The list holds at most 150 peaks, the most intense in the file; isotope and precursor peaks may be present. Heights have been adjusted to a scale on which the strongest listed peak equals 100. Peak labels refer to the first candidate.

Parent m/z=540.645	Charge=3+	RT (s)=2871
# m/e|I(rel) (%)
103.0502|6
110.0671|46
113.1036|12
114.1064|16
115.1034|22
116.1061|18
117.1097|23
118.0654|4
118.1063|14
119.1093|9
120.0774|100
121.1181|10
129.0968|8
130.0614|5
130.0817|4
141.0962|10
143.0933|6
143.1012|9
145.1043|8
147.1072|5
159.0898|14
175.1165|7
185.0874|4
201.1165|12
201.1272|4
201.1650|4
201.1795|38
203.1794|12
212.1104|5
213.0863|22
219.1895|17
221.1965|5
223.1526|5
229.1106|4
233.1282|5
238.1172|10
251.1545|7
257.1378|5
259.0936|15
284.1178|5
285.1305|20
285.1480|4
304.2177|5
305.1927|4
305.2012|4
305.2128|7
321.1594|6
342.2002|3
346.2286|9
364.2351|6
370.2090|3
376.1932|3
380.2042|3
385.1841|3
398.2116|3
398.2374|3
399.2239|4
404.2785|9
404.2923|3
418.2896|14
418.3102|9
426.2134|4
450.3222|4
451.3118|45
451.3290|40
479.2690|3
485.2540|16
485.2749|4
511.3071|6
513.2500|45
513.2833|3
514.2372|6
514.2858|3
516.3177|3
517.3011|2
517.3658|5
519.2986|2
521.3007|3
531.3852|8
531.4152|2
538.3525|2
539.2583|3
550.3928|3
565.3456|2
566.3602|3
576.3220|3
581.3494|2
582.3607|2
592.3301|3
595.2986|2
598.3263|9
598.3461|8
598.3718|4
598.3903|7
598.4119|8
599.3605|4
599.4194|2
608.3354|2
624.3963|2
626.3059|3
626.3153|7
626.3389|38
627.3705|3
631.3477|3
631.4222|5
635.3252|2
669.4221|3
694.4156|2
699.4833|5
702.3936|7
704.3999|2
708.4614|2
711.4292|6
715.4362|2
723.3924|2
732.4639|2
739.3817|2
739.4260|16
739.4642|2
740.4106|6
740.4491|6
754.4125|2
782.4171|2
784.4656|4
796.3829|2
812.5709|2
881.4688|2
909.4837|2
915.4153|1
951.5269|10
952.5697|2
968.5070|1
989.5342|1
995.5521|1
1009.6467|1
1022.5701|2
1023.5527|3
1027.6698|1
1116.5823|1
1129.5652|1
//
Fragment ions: 451.3118 [y1]; 598.3903 [y2]; 669.4221 [y3]; 784.4656 [y4]; 376.1932 [b3]; 513.2500 [b4]; 626.3389 [b5]; 739.4260 [b6]; 370.2090 [b6²⁺]; 608.3354 [b5-H2O]; 201.1272 [a2]; 485.2540 [a4]; 711.4292 [a6]; 364.2351 [int. HLL]; 511.3071 [int. LFHL]; 305.2128 [intact tag]; 113.1036 [reporter ion]; 114.1064 [reporter ion]; 115.1034 [reporter ion]; 116.1061 [reporter ion]; 117.1097 [reporter ion]; 118.1063 [reporter ion]; 119.1093 [reporter ion]; 121.1181 [reporter ion]
ID: DLFHLLPDAFK[iTRAQ8plex] (confidence 99%)
Chemical formula: C71[13C]7H118N17[15N]O19
Monoisotopic mass: 1618.9026 Da
Bonds covered: 8 of 10
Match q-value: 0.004
Neutral mass: 1618.913 Da

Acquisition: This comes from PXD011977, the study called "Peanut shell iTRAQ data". The analysed material came from Arachis hypogaea. Recorded for this sample: run type: fraction series; material: shell; extract: high-pH reversed-phase peptide fraction; itraq channels: mixed treatment conditions. Digest: trypsin. The mass spectrometer used for acquisition was TripleTOF 5600.